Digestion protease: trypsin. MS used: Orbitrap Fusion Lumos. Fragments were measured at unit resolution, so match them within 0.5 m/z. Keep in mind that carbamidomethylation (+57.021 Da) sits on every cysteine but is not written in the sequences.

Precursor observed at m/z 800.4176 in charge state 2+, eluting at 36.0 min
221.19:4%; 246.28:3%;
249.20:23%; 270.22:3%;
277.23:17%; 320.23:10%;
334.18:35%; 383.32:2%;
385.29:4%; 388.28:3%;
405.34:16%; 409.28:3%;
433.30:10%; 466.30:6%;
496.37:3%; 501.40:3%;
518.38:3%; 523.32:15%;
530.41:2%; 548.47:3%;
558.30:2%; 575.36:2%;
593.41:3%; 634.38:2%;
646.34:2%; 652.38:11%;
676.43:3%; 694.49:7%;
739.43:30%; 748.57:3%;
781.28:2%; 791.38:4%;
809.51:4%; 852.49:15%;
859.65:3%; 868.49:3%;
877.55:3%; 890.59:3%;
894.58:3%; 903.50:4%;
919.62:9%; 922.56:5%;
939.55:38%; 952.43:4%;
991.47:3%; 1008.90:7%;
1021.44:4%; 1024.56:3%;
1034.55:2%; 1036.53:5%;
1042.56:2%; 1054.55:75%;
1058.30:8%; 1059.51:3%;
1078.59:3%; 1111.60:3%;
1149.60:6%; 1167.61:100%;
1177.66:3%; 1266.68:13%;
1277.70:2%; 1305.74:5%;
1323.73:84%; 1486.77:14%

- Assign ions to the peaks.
  y2 (246.28), y3 (409.28), y4 (466.30), y5 (523.32), y6 (652.38), y7 (739.43), y8 (852.49), y9 (939.55), y10 (1054.55), y11 (1167.61), y12 (1266.68), y13 (1323.73), y14 (1486.77), b2 (277.23), b3 (334.18), b4 (433.30), b7 (748.57), y6-H2O (634.38), y9-NH3 (922.56), y10-H2O (1036.53), y11-H2O (1149.60), y13-H2O (1305.74), a2 (249.20), a4 (405.34), a5 (518.38)

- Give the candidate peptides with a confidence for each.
  #1 IYGVLDSLSEGGYVK, 99%

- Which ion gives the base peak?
  The peak at m/z 1167.61 is the ion y11, which here means the last 11 residues (LDSLSEGGYVK), charge 1+.

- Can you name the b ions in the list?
  b2, b3, b4 and b7.

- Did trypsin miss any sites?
  No.

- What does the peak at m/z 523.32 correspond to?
  The identity of the m/z 523.32 peak is y5: the last 5 residues (GGYVK), charge 1+.